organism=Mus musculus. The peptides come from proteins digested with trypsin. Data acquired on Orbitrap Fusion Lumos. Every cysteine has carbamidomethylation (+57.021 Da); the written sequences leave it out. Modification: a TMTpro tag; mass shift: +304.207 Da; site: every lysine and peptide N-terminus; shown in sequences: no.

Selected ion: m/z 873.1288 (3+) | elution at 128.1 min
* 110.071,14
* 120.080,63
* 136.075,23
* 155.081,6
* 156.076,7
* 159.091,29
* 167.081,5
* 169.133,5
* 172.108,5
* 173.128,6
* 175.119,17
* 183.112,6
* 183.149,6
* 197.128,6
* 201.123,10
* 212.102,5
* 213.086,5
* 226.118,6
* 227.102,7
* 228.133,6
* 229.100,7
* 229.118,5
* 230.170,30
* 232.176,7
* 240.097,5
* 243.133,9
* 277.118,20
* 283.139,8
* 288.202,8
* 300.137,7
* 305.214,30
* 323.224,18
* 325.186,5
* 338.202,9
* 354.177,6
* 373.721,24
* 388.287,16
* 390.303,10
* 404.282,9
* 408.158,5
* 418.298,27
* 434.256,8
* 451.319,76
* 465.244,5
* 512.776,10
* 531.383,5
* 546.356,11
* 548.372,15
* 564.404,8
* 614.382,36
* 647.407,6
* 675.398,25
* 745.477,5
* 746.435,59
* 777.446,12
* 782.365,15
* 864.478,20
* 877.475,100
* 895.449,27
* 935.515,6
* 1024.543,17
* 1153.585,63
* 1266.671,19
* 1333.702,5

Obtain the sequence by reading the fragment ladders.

Precursor at m/z 873.1288 and 3+, hence neutral mass 2616.365 Da.

The y ions, taken from the C-terminus, build up from water plus a proton (19.018):
y1 451.319: +432.301 = K(+304.21)
y2 614.382: +163.063 = Y
y3 777.446: +163.064 = Y
y4 864.478: +87.032 = S
y5 935.515: +71.037 = A
From the last y ion up to MH+: 1681.86 = a stretch that the mass alone does not identify

Series: b; read from: N-terminus; start: a proton (1.007):
b1 418.298: +417.291 = L/I with the terminal +304.21
b2 546.356: +128.058 = Q
b3 675.398: +129.042 = E
b4 746.435: +71.037 = A
b5 877.475: +131.040 = M
b6 1024.543: +147.068 = F
b7 1153.585: +129.042 = E
b8 1266.671: +113.086 = L/I

The complement of y 935.515 lies 416.19 from b 1266.671: a stretch that the mass alone does not identify

These singly charged ions give only part of the sequence: LQEAMFEL{416.19}ASYYK. L = Leu or Ile.

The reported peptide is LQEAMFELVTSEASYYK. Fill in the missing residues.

Gap 416.19 -> VTSE (416.191)
The whole peptide comes to 2616.364 Da, against 2616.365 measured.

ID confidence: very high
Fragment ions: 120.08 [imm(F)], 136.08 [imm(Y)], 173.13 [internal VT-CO], 183.11 [internal VT-H2O], 201.12 [internal VT], 243.13 [internal EL], 277.12 [internal FE], 305.21 [cleaved tag], 390.30 [a1], 408.16 [internal MFE], 418.30 [b1], 451.32 [y1], 546.36 [b2], 614.38 [y2], 647.41 [a3], 675.40 [b3], 746.44 [b4], 777.45 [y3], 864.48 [y4], 877.48 [b5], 935.52 [y5], 1024.54 [b6], 1153.59 [b7], 1266.67 [b8], 1333.70 [y9-H2O]